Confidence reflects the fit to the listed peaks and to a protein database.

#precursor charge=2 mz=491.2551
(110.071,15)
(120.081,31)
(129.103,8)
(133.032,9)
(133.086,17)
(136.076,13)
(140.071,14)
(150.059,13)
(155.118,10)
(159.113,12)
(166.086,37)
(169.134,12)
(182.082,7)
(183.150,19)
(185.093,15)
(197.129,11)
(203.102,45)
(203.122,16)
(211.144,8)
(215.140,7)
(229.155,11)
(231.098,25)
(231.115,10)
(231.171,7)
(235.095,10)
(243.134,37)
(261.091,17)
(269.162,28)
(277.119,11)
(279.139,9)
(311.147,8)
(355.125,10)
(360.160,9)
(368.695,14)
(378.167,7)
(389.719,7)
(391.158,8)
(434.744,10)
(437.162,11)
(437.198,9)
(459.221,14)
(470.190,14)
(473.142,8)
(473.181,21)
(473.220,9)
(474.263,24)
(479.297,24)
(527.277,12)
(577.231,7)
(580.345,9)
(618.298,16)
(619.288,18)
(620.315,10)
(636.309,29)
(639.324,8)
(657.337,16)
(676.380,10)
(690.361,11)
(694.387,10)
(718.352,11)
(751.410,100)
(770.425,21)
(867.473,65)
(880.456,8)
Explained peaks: imm. H = 110.071; a2 = 203.102; b2 = 231.098; y2 = 269.162; y4 = 479.297; y5 = 580.345; y6-H2O = 676.380; y6 = 694.387; y7 = 751.410; y8 = 880.456
Possible sequences:
* TEGNTPLHL, 0.99
Modified residues: none
Molecular formula: C42H68N12O15
Calculated monoisotopic mass: 980.4927 Da
Intensity explained: 26%
Backbone bonds with an ion: 6 of 8
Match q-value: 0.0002
Protein match: 26S proteasome non-ATPase regulatory subunit 10 (PSMD10, O75832)
Taxon: Homo sapiens
Measured neutral mass: 980.496 Da
Order taken from the database: P6-L7, H8-L9

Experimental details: This sample is of Homo sapiens origin. Sample conditions: material: primary tumor tissue (sigmoid colon); clinical group: colon adenocarcinoma; extract: HLA class I peptides (W6/32 immunoprecipitation). Keep in mind that nobody digested this sample with a protease before measuring it. Recorded on Orbitrap Ascend.